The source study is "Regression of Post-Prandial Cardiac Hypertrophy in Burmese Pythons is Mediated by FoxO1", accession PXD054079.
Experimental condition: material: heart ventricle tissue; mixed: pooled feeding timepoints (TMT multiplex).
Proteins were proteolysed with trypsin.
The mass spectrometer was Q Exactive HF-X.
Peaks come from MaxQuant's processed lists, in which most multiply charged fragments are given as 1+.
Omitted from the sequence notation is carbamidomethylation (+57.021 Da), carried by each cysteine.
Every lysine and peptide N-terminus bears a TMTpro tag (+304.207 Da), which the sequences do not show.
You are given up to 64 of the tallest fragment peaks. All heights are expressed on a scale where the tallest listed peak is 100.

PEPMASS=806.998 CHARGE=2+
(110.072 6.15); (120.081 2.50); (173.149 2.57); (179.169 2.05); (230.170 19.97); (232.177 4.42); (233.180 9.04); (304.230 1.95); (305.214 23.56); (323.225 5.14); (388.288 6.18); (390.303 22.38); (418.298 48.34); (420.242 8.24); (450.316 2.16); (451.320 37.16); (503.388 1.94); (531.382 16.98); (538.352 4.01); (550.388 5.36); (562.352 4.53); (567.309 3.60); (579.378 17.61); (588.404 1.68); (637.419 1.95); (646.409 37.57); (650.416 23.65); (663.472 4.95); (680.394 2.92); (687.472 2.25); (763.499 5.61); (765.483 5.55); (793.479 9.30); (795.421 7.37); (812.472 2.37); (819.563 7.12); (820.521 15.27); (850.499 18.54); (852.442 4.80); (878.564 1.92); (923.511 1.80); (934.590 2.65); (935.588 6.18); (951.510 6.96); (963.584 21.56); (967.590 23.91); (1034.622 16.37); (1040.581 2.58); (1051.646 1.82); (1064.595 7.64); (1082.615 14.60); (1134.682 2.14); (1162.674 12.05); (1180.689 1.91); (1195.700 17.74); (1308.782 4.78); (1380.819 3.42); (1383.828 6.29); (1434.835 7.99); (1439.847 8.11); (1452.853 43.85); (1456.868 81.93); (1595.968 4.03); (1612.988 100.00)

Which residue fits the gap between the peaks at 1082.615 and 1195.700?
The spacing comes out at 113.085. That corresponds to leucine or isoleucine (L/I), residue mass 113.084.

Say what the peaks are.
451.320 y1, 579.378 y2, 650.416 y3, 763.499 y4, 820.521 y5, 967.590 y6, 1082.615 y7, 1195.700 y8, 418.298 b1, 531.382 b2, 646.409 b3, 793.479 b4, 850.499 b5, 963.584 b6, 1034.622 b7, 1162.674 b8, 562.352 y2-NH3, 390.303 a1, 503.388 a2, 765.483 a4, 935.588 a6, 1134.682 a8, 1612.988 precursor, 120.081 immonium F, 305.214 tag ion

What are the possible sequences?
IIDFGLAQK (99%)

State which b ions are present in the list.
b1, b2, b3, b4, b5, b6, b7 and b8.

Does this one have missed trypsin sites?
The peptide contains none.

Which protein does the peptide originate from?
non-specific serine/threonine protein kinase (LOC103062088, A0A9F5IYJ1), residues 207 to 215.

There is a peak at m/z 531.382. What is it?
Peak at m/z 531.382, assigned b2: the first 2 residues (II), charge 1+.